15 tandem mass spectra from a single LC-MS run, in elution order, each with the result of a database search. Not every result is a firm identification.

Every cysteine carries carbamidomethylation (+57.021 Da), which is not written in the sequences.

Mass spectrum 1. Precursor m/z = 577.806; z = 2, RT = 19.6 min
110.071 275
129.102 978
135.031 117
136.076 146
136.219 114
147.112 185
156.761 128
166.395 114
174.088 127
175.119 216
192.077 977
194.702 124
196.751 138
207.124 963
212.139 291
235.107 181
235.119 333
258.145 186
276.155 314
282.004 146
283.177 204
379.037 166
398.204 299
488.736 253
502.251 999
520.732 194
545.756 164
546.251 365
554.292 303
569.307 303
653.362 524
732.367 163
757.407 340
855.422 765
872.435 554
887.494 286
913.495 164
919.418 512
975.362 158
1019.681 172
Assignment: (+26)-AGKDGVVPEEK
How sure: 85%
Close rivals: none found
Explained intensity: 38%
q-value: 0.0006
Protein's organism: Flavobacterium johnsoniae
Marked peaks: {"502.25": "y4", "129.10": "y1-18", "872.44": "y8", "653.36": "b7", "757.41": "y7", "276.16": "y2", "554.29": "b6", "398.20": "b4", "283.18": "b3", "258.15": "y2-18", "147.11": "y1"}

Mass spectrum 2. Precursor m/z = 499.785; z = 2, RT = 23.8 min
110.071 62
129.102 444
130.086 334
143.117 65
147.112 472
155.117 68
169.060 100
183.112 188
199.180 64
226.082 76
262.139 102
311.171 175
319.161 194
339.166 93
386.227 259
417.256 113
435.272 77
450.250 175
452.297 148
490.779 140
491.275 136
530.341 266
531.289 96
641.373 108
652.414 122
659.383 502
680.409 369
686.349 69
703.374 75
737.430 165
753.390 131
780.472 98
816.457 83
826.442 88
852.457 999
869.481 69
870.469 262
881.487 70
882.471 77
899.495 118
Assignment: not identified

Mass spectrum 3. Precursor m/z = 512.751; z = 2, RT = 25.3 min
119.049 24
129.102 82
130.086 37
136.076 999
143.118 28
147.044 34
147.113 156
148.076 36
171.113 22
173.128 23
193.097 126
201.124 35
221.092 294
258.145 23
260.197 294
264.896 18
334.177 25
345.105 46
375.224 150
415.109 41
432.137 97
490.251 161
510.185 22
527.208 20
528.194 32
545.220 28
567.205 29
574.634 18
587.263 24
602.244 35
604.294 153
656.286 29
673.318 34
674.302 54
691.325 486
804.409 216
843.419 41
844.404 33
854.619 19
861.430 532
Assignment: YGLSNN(deam)DIK
How sure: 98%
Close rivals: none found
Explained intensity: 92%
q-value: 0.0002
Protein's organism: Flavobacterium johnsoniae
Marked peaks: {"136.08": "imm. Y", "861.43": "y8", "691.33": "y6", "221.09": "b2", "260.20": "y2", "804.41": "y7", "490.25": "y4", "147.11": "y1", "604.29": "y5", "375.22": "y3", "193.10": "a2", "432.14": "internal-SNN(deam)D", "129.10": "y1-18", "674.30": "y6-17", "345.11": "internal-NN(deam)D", "843.42": "y8-18", "130.09": "y1-17", "201.12": "internal-LS", "673.32": "y6-18", "844.40": "y8-17", "143.12": "internal-GL-28", "334.18": "b3", "587.26": "y5-17", "173.13": "internal-LS-28", "258.15": "internal-GLS", "171.11": "internal-GL"}

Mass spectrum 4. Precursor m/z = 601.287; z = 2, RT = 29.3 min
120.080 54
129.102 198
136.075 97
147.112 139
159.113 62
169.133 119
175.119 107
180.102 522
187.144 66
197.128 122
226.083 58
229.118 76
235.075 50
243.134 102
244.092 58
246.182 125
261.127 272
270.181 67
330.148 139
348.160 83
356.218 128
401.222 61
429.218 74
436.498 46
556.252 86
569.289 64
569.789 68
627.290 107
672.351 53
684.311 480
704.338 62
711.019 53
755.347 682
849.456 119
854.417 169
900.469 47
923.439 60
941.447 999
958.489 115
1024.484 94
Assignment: IM(ox)SVAGAYW(diox)R
How sure: 90%
Close rivals: none found
Explained intensity: 62%
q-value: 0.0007
Protein's organism: Flavobacterium johnsoniae
Marked peaks: {"941.45": "y8", "755.35": "y6", "684.31": "y5", "261.13": "b2", "854.42": "y7", "330.15": "b3-18", "197.13": "b2-64", "627.29": "y4", "175.12": "y1", "136.08": "imm. Y", "1024.48": "y9-64", "556.25": "y3", "348.16": "b3", "429.22": "b4-18", "569.79": "precursor-64^2+ M+1", "569.29": "precursor-64^2+", "923.44": "y8-18", "235.08": "internal-M(ox)S"}

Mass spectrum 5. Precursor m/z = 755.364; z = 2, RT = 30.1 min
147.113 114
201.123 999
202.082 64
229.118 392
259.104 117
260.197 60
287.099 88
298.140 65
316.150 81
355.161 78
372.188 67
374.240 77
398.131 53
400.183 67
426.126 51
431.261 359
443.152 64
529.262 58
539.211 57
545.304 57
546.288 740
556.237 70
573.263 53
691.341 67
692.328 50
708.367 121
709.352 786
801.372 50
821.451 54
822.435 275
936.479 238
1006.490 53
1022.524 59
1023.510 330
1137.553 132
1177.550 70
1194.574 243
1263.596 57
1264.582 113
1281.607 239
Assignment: DLSGNSNLYN(deam)GNIK
How sure: 98%
Close rivals: none found
Explained intensity: 91%
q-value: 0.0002
Protein's organism: Flavobacterium johnsoniae
Marked peaks: {"201.12": "a2", "709.35": "y6", "546.29": "y5", "229.12": "b2", "431.26": "y4", "1023.51": "y9", "822.44": "y7", "1194.57": "y11", "1281.61": "y12", "936.48": "y8", "1137.55": "y10", "259.10": "internal-SGN", "147.11": "y1", "1264.58": "y12-17", "287.10": "internal-N(deam)GN", "316.15": "b3", "355.16": "b4-18", "374.24": "y3", "556.24": "b6-18", "1177.55": "y11-17", "400.18": "internal-N(deam)GNI", "372.19": "internal-LSGN", "298.14": "b3-18", "202.08": "internal-NS", "260.20": "y2", "529.26": "y5-17", "1263.60": "y12-18", "1006.49": "y9-17", "692.33": "y6-17", "801.37": "b8"}

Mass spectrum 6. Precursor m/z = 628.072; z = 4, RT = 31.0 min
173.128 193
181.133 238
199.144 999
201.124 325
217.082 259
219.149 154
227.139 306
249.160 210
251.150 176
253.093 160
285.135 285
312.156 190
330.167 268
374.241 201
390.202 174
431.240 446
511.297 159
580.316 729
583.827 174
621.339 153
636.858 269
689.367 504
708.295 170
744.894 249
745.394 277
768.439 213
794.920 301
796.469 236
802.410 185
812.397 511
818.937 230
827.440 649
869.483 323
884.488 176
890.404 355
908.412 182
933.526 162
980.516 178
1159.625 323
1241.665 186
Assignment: unknown

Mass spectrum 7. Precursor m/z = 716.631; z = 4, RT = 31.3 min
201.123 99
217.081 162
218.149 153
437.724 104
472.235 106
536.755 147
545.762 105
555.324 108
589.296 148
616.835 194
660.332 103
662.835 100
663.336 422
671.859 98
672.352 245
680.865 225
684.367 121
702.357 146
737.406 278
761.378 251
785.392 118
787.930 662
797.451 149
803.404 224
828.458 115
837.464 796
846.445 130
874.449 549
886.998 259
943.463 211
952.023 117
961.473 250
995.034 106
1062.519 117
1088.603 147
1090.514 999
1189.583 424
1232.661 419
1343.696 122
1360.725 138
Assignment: GVERPYTASEVVTLQGSYKIEHSIAK via the M+1 peak
How sure: 99%
Close rivals: none found
Explained intensity: 88%
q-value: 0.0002
Protein's organism: Flavobacterium johnsoniae
Marked peaks: {"1090.51": "b10", "837.46": "y15^2+", "787.93": "y14^2+", "874.45": "b8", "1189.58": "b11", "1232.66": "y11", "737.41": "y13^2+", "887.00": "y16^2+", "961.47": "b9", "672.35": "y12-17^2+", "680.87": "y12^2+", "803.40": "b7", "943.46": "b9-18", "616.84": "y11^2+", "217.08": "internal-SE", "218.15": "y2", "797.45": "y7", "536.76": "b10-18^2+", "1088.60": "y9", "702.36": "b6", "1360.73": "y12", "846.45": "a8", "1343.70": "y12-17", "684.37": "y6", "785.39": "b7-18", "1062.52": "a10", "828.46": "y15-18^2+", "555.32": "y5", "995.03": "y18^2+", "472.24": "b9-18^2+", "545.76": "b10^2+", "437.72": "b8^2+", "201.12": "y2-17", "671.86": "y12-18^2+"}

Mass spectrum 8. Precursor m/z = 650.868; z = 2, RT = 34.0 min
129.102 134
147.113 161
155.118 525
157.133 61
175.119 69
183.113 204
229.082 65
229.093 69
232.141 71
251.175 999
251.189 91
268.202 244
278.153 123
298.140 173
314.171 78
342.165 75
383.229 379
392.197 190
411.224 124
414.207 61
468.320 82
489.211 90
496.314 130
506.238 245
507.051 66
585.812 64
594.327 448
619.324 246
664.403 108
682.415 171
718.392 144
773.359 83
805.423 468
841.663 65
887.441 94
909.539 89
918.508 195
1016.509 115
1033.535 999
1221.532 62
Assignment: (+26)-IKDISVINNMK
How sure: 80%
Close rivals: none found
Marked peaks: {"251.18": "b2-17", "1033.54": "y9", "805.42": "y7", "383.23": "b3", "619.32": "y5", "506.24": "y4", "268.20": "b2", "918.51": "y8", "392.20": "y3", "682.42": "b6", "147.11": "y1", "718.39": "y6", "129.10": "y1-18", "496.31": "b4", "278.15": "y2", "1016.51": "y9-17", "664.40": "b6-18", "489.21": "y4-17", "909.54": "b8", "468.32": "a4", "229.09": "internal-NN"}

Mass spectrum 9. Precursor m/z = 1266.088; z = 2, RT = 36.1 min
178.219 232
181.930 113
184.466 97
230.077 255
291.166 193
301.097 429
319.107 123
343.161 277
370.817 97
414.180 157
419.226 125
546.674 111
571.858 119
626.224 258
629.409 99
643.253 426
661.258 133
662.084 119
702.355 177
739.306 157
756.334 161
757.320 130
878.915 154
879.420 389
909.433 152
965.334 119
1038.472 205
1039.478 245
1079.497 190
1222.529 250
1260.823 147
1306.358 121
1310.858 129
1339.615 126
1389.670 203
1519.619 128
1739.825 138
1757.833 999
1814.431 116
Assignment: DNICGTIPPSSPNVTEEW(ox)VGASGK
How sure: 35%
Close rivals: none found
Marked peaks: {"1757.83": "y17", "301.10": "internal-CGT-18", "643.25": "b6-18", "879.42": "y17^2+", "343.16": "b3", "230.08": "b2", "1222.53": "b12-17", "1389.67": "y13", "291.17": "y3", "1079.50": "y10", "702.36": "y7-18", "756.33": "b7-18", "1739.83": "y17-18", "661.26": "b6", "757.32": "b7-17", "419.23": "y5", "319.11": "internal-CGT"}

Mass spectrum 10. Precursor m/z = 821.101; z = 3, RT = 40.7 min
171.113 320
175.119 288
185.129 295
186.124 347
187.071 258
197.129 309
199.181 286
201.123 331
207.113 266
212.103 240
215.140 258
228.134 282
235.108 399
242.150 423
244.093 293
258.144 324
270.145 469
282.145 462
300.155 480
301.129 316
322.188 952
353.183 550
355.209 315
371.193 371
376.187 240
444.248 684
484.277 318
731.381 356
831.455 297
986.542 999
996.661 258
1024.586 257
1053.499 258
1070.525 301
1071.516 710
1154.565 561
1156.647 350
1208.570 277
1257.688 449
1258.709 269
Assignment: EGLALIN(deam)GTSVM(ox)TGIGVVNVYHAK via the M+1 peak
How sure: 85%
Close rivals: EGLALINGTSVM(ox)TGIGVVNVYHAK via the M+2 peak [5%]
Either deamidation, or the instrument picked a heavier isotope.
Explained intensity: 39%
Protein's organism: Flavobacterium johnsoniae
Marked peaks (best match): {"986.54": "y9", "353.18": "b4-18", "300.16": "b3", "282.15": "b3-18", "1257.69": "y12", "242.15": "internal-GLA", "371.19": "b4", "731.38": "y6", "1156.65": "y11", "201.12": "y2-17", "484.28": "b5", "355.21": "y3", "228.13": "internal-GIG", "187.07": "b2"}

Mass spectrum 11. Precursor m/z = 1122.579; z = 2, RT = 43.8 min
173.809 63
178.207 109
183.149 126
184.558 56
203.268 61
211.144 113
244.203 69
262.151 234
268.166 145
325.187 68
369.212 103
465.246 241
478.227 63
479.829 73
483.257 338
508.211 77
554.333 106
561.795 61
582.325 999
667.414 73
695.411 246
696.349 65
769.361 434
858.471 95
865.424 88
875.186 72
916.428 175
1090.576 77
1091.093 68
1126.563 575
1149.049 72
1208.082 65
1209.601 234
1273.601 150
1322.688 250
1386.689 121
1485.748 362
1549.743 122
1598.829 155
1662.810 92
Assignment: (+26)-ALGTNVIYLM(ox)PIFPHGTDSR
How sure: 90%
Close rivals: none found
Explained intensity: 84%
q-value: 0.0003
Protein's organism: Flavobacterium johnsoniae
Marked peaks: {"582.33": "b6", "1126.56": "y10", "769.36": "y7", "1485.75": "y13-64", "483.26": "b5", "1322.69": "y12-64", "695.41": "b7", "465.25": "b5-18", "1209.60": "y11-64", "262.15": "y2", "916.43": "y8", "1598.83": "y14-64", "1273.60": "y11", "268.17": "b3", "183.15": "a2", "1549.74": "y13", "1386.69": "y12", "211.14": "b2", "554.33": "a6", "369.21": "b4", "858.47": "b8", "508.21": "internal-PHGTD", "1090.58": "precursor-64^2+", "667.41": "a7", "478.23": "y4"}

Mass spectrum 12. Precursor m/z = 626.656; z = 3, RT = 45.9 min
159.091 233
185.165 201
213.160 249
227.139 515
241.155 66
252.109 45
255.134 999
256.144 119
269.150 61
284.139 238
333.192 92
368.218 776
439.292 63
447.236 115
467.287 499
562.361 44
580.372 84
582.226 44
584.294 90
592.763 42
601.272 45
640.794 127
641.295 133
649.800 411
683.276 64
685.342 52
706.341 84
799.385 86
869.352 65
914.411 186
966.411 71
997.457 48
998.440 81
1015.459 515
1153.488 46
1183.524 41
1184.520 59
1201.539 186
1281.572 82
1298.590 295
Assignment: (+26)-VELVLPWTDNTHNWK
How sure: 45%
Close rivals: (+26)-VEIVLPWTDNTHNWK [45%]
Mass alone cannot separate the I and L versions.
Marked peaks (best match): {"255.13": "b2", "368.22": "b3", "227.14": "a2", "1015.46": "y8", "467.29": "b4", "649.80": "y10^2+", "1298.59": "y10", "213.16": "internal-LV", "284.14": "y4-17^2+", "159.09": "imm. W", "185.17": "internal-LV-28", "1201.54": "y9", "914.41": "y7", "641.30": "y10-18^2+ M+1", "640.79": "y10-18^2+", "447.24": "y3", "333.19": "y2", "584.29": "y4", "799.39": "y6", "580.37": "b5", "706.34": "y11^2+", "1281.57": "y10-17", "998.44": "y8-17", "439.29": "a4", "1184.52": "y9-17", "685.34": "y5", "997.46": "y8-18", "601.27": "y9^2+", "252.11": "internal-HN", "562.36": "b5-18", "592.76": "y9-17^2+", "1183.52": "y9-18"}

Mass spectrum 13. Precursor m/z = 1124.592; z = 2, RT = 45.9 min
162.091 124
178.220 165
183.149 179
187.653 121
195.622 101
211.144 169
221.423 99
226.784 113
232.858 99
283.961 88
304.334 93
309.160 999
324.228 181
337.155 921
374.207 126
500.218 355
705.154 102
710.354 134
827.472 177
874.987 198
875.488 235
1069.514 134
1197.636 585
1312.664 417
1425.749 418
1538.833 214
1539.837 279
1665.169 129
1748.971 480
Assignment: (+26)-FYYPIIIDGQNANIERPAK
How sure: 40%
Close rivals: none found
Marked peaks: {"309.16": "a2", "337.16": "b2", "1197.64": "y11", "1748.97": "y16", "1425.75": "y13", "1312.66": "y12", "500.22": "b3", "1539.84": "y14 M+1", "875.49": "y16^2+ M+1", "1538.83": "y14", "874.99": "y16^2+", "324.23": "internal-PII", "183.15": "internal-PI-28", "827.47": "y7", "211.14": "internal-PI", "710.35": "b5", "374.21": "internal-YPI"}

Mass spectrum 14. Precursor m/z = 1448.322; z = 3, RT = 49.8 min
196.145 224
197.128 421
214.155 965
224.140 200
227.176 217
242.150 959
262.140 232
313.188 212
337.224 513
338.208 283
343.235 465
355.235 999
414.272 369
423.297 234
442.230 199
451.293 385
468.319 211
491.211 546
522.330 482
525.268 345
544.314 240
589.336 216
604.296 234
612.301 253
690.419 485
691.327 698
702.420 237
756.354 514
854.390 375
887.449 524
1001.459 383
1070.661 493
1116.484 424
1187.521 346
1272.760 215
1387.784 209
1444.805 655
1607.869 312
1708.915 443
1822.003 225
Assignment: QILIAYITGATN(deam)GWDHNYDALTM(ox)DSNPYADFYSINDDK
How sure: 35%
Close rivals: QILIAYITGATNGWDHNYDALTM(ox)DSNPYADFYSINDDK via the M+1 peak [25%]; QILIAYITGATNGW(ox)DHNYDALTMDSNPYADFYSINDDK via the M+1 peak [10%]; QILIAYITGATNGWDHN(deam)YDALTM(ox)DSNPYADFYSINDDK [5%]
Marked peaks (best match): {"355.24": "b3", "214.16": "a2", "242.15": "b2", "691.33": "y6", "491.21": "y4", "337.22": "b3-18", "522.33": "b5-17", "1116.48": "y9", "451.29": "b4-17", "1001.46": "y8", "854.39": "y7", "1187.52": "y10", "338.21": "b3-17", "702.42": "b6", "604.30": "y5", "262.14": "y2", "227.18": "internal-IL", "468.32": "b4", "224.14": "b2-18"}

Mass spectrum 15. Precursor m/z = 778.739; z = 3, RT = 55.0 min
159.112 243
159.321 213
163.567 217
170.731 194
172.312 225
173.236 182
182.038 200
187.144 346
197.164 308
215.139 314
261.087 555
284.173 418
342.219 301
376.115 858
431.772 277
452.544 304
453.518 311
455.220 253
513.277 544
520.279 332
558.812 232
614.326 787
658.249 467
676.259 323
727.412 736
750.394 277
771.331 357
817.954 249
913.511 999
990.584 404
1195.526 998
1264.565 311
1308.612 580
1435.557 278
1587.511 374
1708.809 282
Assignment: YD(-h2o)DAQTIYKDLLSVLTAASHK
How sure: 85%
Close rivals: none found
Explained intensity: 60%
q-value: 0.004
Protein's organism: Flavobacterium johnsoniae
Marked peaks: {"913.51": "y9", "1195.53": "b10", "376.12": "b3", "614.33": "y6", "727.41": "y7", "1308.61": "b11", "261.09": "b2", "513.28": "y5", "658.25": "b6-18", "284.17": "y2", "771.33": "b7-18", "187.14": "internal-TI-28", "520.28": "internal-IYKD", "676.26": "b6", "215.14": "internal-TI"}

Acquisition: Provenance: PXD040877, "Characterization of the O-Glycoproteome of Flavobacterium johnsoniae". The origin of the sample is Flavobacterium johnsoniae UW101. Experimental condition: strain: UW101; extract: SDS-PAGE gel bands, trypsin digest. The proteins were cleaved with trypsin. Measurements were performed with Orbitrap Fusion Lumos as the instrument.